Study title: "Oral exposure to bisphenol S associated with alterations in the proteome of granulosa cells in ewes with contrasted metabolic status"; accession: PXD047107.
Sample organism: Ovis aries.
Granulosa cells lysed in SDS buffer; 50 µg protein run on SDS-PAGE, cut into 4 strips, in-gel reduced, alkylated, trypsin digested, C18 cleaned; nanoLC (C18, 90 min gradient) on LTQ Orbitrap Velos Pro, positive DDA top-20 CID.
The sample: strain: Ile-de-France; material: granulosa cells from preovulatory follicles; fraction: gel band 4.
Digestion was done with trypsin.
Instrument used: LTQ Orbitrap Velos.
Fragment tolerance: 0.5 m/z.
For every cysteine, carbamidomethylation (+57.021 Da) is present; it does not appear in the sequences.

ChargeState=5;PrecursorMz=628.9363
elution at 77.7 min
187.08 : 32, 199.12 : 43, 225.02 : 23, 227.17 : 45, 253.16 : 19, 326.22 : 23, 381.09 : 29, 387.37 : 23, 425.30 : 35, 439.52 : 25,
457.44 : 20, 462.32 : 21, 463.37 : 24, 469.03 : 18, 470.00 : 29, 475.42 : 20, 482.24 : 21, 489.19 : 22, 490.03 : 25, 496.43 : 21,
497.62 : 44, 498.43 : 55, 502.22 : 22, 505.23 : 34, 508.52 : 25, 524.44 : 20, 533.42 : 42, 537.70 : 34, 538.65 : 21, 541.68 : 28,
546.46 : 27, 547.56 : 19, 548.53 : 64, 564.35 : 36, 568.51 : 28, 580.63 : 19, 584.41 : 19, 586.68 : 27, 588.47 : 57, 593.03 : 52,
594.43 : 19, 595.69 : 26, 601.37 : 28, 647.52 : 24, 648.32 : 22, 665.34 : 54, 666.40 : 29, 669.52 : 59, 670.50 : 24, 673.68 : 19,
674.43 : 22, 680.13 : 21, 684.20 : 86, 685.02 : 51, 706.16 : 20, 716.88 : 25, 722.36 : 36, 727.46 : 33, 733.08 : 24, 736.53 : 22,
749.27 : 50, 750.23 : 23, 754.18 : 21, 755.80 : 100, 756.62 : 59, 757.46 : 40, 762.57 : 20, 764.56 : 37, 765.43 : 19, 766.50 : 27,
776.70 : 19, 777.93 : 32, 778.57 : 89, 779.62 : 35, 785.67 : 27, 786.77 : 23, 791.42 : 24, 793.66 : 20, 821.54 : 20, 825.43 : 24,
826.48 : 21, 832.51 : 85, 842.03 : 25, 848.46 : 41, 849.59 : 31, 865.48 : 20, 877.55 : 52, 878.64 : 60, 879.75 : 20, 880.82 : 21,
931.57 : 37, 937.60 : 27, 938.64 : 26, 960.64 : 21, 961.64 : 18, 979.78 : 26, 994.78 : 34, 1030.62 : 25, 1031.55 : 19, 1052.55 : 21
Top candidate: unidentified
Neutral mass: 3139.645 Da